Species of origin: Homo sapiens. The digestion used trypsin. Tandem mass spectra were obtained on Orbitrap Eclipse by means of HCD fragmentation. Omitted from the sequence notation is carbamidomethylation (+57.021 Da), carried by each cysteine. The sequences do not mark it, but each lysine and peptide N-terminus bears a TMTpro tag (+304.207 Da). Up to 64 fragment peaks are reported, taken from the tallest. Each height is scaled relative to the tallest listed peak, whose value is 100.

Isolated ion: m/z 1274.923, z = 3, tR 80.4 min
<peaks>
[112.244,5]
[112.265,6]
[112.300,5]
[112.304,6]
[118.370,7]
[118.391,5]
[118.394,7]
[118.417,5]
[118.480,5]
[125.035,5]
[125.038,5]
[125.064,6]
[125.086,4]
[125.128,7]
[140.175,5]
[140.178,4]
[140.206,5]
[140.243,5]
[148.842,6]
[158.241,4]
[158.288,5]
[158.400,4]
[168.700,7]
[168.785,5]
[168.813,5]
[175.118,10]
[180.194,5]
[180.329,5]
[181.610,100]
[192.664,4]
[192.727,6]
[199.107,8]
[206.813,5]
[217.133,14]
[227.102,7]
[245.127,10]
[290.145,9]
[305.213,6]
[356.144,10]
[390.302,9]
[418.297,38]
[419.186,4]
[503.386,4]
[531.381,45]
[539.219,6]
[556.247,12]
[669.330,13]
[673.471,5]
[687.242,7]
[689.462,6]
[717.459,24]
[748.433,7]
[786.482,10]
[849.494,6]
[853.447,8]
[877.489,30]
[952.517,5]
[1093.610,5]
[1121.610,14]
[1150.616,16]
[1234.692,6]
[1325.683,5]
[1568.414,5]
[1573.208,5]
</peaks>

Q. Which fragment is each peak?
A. 175.118 [y(1) +R]; 290.145 [y(2) +D]; 419.186 [y(3) +E]; 556.247 [y(4) +H]; 669.330 [y(5) +L]; 853.447 [y(7) +AL]; 952.517 [y(8) +V]; 1150.616 [y(10) +PT]; 418.297 [b(1) +I]; 531.381 [b(2) +I]; 717.459 [b(3) +W]; 877.489 [b(4) +C]; 1121.610 [b(6) +PF]; 1234.692 [b(7) +I]; 539.219 [y(4)-NH3]; 390.302 [a(1)]; 503.386 [a(2)]; 689.462 [a(3)]; 849.494 [a(4)]; 1093.610 [a(6)]; 199.107 [internal PT]; 217.133 [internal PF-CO]; 227.102 [internal PE]; 245.127 [internal PF]; 356.144 [internal PEE]; 687.242 [internal PEESED]; 305.213 [cleaved tag]

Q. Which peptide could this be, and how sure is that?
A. IIWCPFIPEESEDCCEESSPTVALLHEDR - confident

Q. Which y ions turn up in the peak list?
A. y1, y2, y3, y4, y5, y7, y8 and y10.